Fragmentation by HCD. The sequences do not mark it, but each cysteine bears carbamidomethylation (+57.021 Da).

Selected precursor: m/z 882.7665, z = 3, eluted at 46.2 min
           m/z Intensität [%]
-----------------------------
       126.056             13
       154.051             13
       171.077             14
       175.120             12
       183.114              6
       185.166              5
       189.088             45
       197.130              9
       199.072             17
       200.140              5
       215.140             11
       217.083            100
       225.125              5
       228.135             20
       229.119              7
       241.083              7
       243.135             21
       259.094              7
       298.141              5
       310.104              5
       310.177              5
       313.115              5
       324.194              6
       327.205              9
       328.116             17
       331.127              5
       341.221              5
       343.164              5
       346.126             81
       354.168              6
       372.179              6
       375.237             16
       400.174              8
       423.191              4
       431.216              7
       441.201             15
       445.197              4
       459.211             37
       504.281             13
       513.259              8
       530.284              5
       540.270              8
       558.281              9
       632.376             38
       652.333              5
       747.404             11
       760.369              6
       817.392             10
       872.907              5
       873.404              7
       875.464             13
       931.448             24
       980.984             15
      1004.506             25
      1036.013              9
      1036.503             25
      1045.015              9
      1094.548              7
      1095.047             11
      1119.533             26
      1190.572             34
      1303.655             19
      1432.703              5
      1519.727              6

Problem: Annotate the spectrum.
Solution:
175.120,y1
189.088,a2
199.072,b2-H2O
200.140,int(VQ-CO)
215.140,int(EL-CO)
217.083,b2
225.125,int(EL-H2O)
228.135,int(VQ)
229.119,int(VE)
241.083,int(EE-H2O)
243.135,int(EL)
259.094,int(EE)
313.115,int(ENS-H2O)
327.205,int(VQV)
328.116,b3-H2O
331.127,int(ENS)
341.221,int(LVQ)
343.164,int(VEN)
346.126,b3
354.168,int(EEL-H2O)
372.179,int(EEL)
375.237,y3
431.216,a4
441.201,b4-H2O
459.211,b4
504.281,y4
530.284,a5
540.270,b5-H2O
558.281,b5
632.376,y5
652.333,y11++
747.404,y6
760.369,y13++
817.392,y14++
872.907,y15-H2O++
873.404,y15-NH3++
875.464,y7
931.448,y16++
980.984,y17++
1004.506,y8
1036.013,y18-H2O++
1036.503,y18-NH3++
1045.015,y18++
1094.548,y19++
1095.047,y19++ 13C
1119.533,y9
1190.572,y10
1303.655,y11
1432.703,y12
1519.727,y13

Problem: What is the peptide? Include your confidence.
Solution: SEELVQVVENSELADEQDKETVR
Chance of being right: 99%
Also possible: none

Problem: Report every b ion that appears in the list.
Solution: b2, b3, b4 and b5.

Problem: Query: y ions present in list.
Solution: y1, y3, y4, y5, y6, y7, y8, y9, y10, y11, y12, y13, y14, y16, y17, y18 and y19.

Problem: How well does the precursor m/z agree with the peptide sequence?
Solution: With a calculated m/z of 882.7629, the error comes to +4.1 ppm.